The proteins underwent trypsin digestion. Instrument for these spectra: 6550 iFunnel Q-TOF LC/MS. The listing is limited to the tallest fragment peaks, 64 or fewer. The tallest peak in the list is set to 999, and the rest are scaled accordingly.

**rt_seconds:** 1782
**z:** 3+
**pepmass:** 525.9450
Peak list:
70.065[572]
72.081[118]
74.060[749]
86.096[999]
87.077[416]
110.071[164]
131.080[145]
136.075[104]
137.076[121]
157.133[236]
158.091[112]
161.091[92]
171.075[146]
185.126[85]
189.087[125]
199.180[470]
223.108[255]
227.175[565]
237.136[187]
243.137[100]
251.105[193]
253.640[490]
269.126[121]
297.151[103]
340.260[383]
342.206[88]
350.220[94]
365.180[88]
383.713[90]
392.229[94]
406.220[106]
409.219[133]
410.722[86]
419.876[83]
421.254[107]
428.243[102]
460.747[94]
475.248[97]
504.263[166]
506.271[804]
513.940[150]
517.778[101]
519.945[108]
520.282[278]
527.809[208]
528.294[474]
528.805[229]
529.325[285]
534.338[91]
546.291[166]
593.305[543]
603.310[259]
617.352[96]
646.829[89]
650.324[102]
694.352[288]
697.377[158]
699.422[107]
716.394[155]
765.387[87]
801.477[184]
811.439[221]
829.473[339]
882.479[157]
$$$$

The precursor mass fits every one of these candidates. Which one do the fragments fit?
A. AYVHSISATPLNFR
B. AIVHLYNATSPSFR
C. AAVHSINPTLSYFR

Result: B, AIVHLYNATSPSFR. Matched b and y ions stand at 0 for A, 14 for B and 1 for C.

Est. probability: 99%
Fragment assignments:
L/I immonium: 86.10
y4: 506.27
T immonium: 74.06
P immonium: 70.07
y5: 593.31
y4^2+: 253.64
y6: 694.35
a2: 157.13
b7: 811.44
internal VH: 237.14
H immonium: 110.07
b8: 882.48
internal TS-H2O: 171.08
y3: 409.22
internal TS: 189.09
V immonium: 72.08
y1-NH3: 158.09
precursor-H2O^3+: 519.95
b4: 421.25
b7^2+: 406.22
Y immonium: 136.08
y5^2+: 297.15
internal IVH: 350.22
internal TS-CO: 161.09
b5: 534.34
y11^2+: 646.83
y7: 765.39
b2: 185.13